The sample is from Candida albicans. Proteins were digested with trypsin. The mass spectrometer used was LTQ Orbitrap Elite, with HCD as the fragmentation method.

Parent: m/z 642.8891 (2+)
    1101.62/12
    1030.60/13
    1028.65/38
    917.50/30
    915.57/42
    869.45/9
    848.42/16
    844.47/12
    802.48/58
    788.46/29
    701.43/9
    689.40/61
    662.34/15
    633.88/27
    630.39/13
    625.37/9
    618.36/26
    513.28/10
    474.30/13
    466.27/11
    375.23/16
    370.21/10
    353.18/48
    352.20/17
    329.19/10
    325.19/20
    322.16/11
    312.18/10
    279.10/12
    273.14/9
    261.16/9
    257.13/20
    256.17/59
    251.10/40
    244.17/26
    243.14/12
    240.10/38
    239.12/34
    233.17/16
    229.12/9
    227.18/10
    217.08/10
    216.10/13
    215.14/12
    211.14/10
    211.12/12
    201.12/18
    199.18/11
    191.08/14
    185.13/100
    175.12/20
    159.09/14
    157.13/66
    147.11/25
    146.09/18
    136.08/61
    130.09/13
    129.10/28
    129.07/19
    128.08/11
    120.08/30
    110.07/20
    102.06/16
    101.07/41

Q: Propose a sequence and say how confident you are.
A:
* QQLLLATQLTR (99%)

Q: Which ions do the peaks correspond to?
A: 101.07: a(1); 175.12: y(1); 239.12: b(2)-H2O; 240.10: b(2)-NH3; 257.13: b(2); 352.20: b(3)-H2O; 353.18: b(3)-NH3; 370.21: b(3); 466.27: b(4)-NH3; 618.36: y(5); 633.88: parent-H2O(2+); 689.40: y(6); 802.48: y(7); 915.57: y(8); 1028.65: y(9)
Further peaks fit a co-eluting peptide: IAALESAGVVVEK, charge 2, m/z 643.37; its peaks: 147.11: y(1); 185.13: b(2); 256.17: b(3); 375.23: y(3); 474.30: y(4); 630.39: y(6); 701.43: y(7); 788.46: y(8); 917.50: y(9); 1101.62: y(11)